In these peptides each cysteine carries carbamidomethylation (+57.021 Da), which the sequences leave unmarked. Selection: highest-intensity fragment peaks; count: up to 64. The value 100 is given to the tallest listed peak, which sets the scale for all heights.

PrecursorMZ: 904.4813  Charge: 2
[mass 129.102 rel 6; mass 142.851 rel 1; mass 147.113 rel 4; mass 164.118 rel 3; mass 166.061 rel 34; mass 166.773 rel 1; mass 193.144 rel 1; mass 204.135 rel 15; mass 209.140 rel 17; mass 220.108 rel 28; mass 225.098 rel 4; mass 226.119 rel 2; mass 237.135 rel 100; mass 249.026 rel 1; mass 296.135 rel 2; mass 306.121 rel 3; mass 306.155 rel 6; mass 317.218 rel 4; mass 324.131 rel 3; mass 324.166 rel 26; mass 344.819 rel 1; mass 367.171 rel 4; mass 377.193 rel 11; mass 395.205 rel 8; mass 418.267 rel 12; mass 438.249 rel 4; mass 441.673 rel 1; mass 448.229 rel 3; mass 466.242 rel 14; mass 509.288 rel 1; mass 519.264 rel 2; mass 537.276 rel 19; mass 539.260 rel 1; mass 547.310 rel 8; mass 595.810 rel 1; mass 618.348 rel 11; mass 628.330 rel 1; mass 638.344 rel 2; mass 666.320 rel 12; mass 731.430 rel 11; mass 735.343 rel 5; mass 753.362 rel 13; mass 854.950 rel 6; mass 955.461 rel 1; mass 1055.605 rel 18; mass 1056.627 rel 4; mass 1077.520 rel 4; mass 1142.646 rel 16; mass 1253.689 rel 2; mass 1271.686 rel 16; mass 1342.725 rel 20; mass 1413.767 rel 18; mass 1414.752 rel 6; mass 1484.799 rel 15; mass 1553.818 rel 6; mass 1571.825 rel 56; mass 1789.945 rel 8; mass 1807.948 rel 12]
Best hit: VHSAAAESPQVLAETLGK
Assignment confidence: 99%
Not ruled out: none found
Formula: C78H130N22O27
Explained intensity: 83%
Backbone bonds with an ion: 15 of 17
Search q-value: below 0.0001
Protein's organism: Nitrososphaera viennensis
Observed mass: 1806.948 Da
Order not shown by the fragments: P9-V11
Fragment ions: 237.14 = b2; 1571.83 = y16; 324.17 = b3; 1342.73 = y13; 537.28 = b6; 1055.61 = y10; 1413.77 = y14; 209.14 = a2; 1142.65 = y11; 1271.69 = y12; 1484.80 = y15; 204.14 = y2; 466.24 = b5; 753.36 = b8; 418.27 = y4; 1807.95 = precursor; 666.32 = b7; 618.35 = y6; 377.19 = b4-H2O; 731.43 = y7; 547.31 = y5; 395.21 = b4; 129.10 = y1-H2O; 306.16 = b3-H2O; 1553.82 = y16-H2O; 854.95 = y17(2+); 735.34 = b8-H2O; 367.17 = internal-HSAA; 1077.52 = b11; 317.22 = y3; 225.10 = internal-HS; 147.11 = y1; 438.25 = a5; 448.23 = b5-H2O; 519.26 = b6-H2O; 226.12 = internal-PQ; 296.14 = internal-HSA; 1253.69 = y12-H2O; 595.81 = b12(2+)

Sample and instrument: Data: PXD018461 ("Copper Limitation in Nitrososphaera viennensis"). The sample is from Nitrososphaera viennensis EN76. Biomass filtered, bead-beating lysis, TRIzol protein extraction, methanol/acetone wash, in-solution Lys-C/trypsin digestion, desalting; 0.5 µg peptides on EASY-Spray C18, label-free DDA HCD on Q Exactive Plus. The sample: strain: EN76; material: cells; treatment: copper limitation (TETA chelator); time: 13 days; extract: TRIzol protein extract. The peptides come from proteins digested with trypsin. Instrument: Q Exactive Plus. Charge deconvolution was applied to those fragments whose charge was readable.